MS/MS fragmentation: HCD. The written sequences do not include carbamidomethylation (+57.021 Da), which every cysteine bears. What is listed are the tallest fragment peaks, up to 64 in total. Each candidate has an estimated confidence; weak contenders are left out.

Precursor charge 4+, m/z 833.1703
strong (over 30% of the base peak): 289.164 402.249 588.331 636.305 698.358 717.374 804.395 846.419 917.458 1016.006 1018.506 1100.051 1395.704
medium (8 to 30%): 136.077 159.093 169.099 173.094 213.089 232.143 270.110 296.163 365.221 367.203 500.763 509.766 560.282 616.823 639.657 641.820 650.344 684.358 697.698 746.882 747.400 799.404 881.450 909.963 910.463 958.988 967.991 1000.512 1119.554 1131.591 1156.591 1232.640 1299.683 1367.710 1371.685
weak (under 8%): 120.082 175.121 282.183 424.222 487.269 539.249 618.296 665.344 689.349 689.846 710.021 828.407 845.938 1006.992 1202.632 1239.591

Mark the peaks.
y1 at 175.121 | y2 at 232.143 | y3 at 289.164 | y4 at 402.249 | y5 at 588.331 | y6 at 717.374 | y7 at 846.419 | y8 at 917.458 | y9 at 1018.506 | y10 at 1131.591 | y11 at 1202.632 | y12 at 1299.683 | y12(2+) at 650.344 | y19(2+) at 967.991 | b4 at 487.269 | b9 at 1119.554 | b9(2+) at 560.282 | b10 at 1232.640 | b10(2+) at 616.823 | b11 at 1395.704 | b11(2+) at 698.358 | b12(2+) at 746.882 | b14(2+) at 845.938 | b15(2+) at 881.450 | b16(2+) at 909.963 | b18(2+) at 1016.006 | b19(3+) at 710.021 | b20(2+) at 1100.051 | b21(2+) at 1156.591 | b25(2+) at 1371.685 | y7-18 at 828.407 | y18-18(2+) at 910.463 | y19-18(2+) at 958.988 | b11-18(2+) at 689.349 | b11-17(2+) at 689.846 | b18-18(2+) at 1006.992 | a11 at 1367.710 | int PA at 169.099 | int TA at 173.094 | int PD at 213.089 | int GPD at 270.110 | int PAL at 282.183 | int PPT at 296.163 | int PPTA at 367.203 | int PPTAG at 424.222 | int PTAGPD at 539.249 | imm(F) at 120.082 | imm(Y) at 136.077 | imm(W) at 159.093

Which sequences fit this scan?
1. RKSDLFQEDLYPPTAGPDPALTAEEWLGGR (confident)

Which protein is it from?
Coronin-1A (CORO1A, P31146), residues 354 to 383.

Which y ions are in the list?
y1, y2, y3, y4, y5, y6, y7, y8, y9, y10, y11, y12 and y19.

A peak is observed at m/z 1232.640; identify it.
m/z 1232.640 is identified as b10, representing the first 10 residues (RKSDLFQEDL), charge 1+.

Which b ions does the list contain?
b4, b9, b10, b11, b12, b14, b15, b16, b18, b19, b20, b21 and b25.